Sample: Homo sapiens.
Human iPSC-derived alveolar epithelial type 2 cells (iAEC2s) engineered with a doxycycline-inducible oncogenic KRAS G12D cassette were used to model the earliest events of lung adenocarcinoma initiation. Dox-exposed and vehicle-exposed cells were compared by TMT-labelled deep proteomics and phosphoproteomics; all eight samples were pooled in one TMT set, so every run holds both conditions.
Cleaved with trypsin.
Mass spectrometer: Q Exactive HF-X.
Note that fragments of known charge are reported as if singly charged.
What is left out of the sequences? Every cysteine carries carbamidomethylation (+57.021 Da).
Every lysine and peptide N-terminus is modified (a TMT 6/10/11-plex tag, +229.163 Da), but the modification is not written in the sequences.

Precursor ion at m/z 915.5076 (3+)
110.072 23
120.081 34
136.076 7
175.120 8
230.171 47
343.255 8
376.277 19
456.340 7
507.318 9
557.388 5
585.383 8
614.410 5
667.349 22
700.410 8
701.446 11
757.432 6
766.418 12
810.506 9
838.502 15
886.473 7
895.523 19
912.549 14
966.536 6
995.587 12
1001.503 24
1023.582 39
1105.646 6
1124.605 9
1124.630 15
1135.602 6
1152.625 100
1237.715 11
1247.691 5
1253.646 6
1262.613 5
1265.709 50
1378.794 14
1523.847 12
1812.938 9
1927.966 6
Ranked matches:
* TLLGSHGQELLIEGTSLVCMK (confidence 99%)
Monoisotopic mass: 2743.5018 Da; Mass error: -0.3 ppm; Explained intensity: 73%; Bond coverage: 16 of 20; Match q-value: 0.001; From protein: Lipopolysaccharide-responsive and beige-like anchor protein (LRBA, P50851); Taxon: Homo sapiens
Annotation:
110.072 23 imm H
120.081 34 ?
136.076 7 ?
175.120 8 ?
230.171 47 whole tag
343.255 8 ?
376.277 19 y1
456.340 7 ?
507.318 9 y2
557.388 5 b3
585.383 8 ?
614.410 5 b4
667.349 22 y3
700.410 8 ?
701.446 11 b5
757.432 6 ?
766.418 12 y4
810.506 9 a6
838.502 15 b6
886.473 7 ?
895.523 19 b7
912.549 14 ?
966.536 6 y6
995.587 12 a8
1001.503 24 ?
1023.582 39 b8
1105.646 6 ?
1124.605 9 y8
1124.630 15 a9
1135.602 6 b9-NH3
1152.625 100 b9
1237.715 11 a10
1247.691 5 b10-H2O
1253.646 6 y9
1262.613 5 ?
1265.709 50 b10
1378.794 14 b11
1523.847 12 ?
1812.938 9 ?
1927.966 6 ?